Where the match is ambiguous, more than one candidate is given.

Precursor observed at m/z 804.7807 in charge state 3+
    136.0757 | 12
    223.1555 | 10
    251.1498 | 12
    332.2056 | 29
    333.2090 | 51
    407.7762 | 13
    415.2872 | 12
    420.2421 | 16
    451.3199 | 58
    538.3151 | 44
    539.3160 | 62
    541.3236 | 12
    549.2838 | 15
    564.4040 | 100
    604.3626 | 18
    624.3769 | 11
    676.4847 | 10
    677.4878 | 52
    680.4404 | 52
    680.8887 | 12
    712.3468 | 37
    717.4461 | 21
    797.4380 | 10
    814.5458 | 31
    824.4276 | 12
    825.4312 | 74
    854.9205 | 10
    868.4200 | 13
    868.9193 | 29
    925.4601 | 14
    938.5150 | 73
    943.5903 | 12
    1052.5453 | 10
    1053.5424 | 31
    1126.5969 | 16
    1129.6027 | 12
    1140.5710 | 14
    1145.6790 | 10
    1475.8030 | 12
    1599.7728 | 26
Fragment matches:
  451.3199 y1 +K(tmtpro)
  564.4040 y2 +I
  677.4878 y3 +I
  814.5458 y4 +H
  407.7762 y4 2+
  943.5903 y5 +E
  1145.6790 y7 +TT
  680.8887 y9 2+ +SQ
  420.2421 b1 +(tmtpro)-D
  549.2838 b2 +E
  712.3468 b3 +Y
  825.4312 b4 +L
  938.5150 b5 +I
  868.4200 b12 2+
  797.4380 a4
  223.1555 HI-CO internal
  251.1498 HI internal
  136.0757 immonium Y
Ranking:
* (tmtpro)-DEYLINSQTTEHIIK(tmtpro), 99%
Mods: a TMTpro tag on the N-terminus and a TMTpro tag on K15; Theoretical neutral mass: 2411.3193 Da; Precursor mass error: +0.4 ppm; Explained intensity: 52%; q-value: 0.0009; Protein: Isoleucine--tRNA ligase, mitochondrial (Iars2, Q8BIJ6); Protein positions: 541-555; Residues whose order the peaks leave open: S7-Q8

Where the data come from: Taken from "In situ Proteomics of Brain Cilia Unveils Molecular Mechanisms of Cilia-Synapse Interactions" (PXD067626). Organism: Mus musculus. Sample conditions: extract: streptavidin-enriched biotinylated proteins; fraction: fraction 4. Digestion: trypsin. The technique used to fragment the peptides was HCD.